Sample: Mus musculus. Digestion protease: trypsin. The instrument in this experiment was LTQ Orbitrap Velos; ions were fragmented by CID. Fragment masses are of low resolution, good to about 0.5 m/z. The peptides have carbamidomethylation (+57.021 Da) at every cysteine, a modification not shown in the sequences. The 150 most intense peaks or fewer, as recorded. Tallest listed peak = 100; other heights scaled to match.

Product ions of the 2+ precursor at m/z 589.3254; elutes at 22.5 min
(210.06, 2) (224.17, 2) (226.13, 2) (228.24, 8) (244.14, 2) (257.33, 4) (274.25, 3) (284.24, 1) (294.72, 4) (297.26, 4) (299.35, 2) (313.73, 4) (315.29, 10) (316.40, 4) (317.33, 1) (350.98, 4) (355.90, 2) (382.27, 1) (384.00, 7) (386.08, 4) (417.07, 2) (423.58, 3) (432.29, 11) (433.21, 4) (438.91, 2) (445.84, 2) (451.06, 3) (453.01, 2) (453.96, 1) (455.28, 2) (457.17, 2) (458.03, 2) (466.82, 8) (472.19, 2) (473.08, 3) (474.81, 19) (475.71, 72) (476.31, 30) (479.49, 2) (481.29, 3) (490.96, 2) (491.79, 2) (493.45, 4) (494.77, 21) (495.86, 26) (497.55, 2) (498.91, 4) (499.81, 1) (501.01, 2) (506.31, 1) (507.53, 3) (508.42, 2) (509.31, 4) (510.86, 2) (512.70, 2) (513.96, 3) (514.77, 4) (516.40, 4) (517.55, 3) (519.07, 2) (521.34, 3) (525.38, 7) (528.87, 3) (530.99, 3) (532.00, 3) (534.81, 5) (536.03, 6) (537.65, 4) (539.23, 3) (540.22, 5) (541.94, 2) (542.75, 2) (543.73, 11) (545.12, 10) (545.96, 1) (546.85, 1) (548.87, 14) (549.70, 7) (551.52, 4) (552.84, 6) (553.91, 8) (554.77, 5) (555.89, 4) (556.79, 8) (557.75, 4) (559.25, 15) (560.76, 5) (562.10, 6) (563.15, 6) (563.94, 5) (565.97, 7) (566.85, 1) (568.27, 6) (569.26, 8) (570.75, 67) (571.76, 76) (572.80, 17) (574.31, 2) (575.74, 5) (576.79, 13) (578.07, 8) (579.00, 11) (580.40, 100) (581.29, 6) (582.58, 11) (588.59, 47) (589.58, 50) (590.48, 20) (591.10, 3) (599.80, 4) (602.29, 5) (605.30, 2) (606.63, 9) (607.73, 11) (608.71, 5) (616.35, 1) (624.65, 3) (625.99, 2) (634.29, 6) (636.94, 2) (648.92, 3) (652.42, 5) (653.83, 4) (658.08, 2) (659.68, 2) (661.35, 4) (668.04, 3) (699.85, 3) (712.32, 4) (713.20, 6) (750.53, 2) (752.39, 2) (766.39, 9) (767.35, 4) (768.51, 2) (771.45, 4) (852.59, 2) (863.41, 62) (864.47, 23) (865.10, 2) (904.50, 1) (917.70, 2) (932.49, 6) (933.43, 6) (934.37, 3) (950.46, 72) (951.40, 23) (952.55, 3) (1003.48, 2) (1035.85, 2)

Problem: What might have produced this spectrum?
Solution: VKSPGGPGSHVR - near certain, 99%

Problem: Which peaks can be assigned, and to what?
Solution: 274.25 y2 +VR; 766.39 y8; 863.41 y9 +P; 432.29 y9++; 950.46 y10 +S; 475.71 y10++; 228.24 b2 +VK; 315.29 b3 +S; 1003.48 b11; 932.49 y10-H2O; 297.26 b3-H2O; 509.31 b6-NH3; 605.30 b7-H2O; 580.40 precursor-H2O++; 864.47 y9 isotope; 951.40 y10 isotope

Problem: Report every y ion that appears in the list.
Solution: y2, y8, y9 and y10.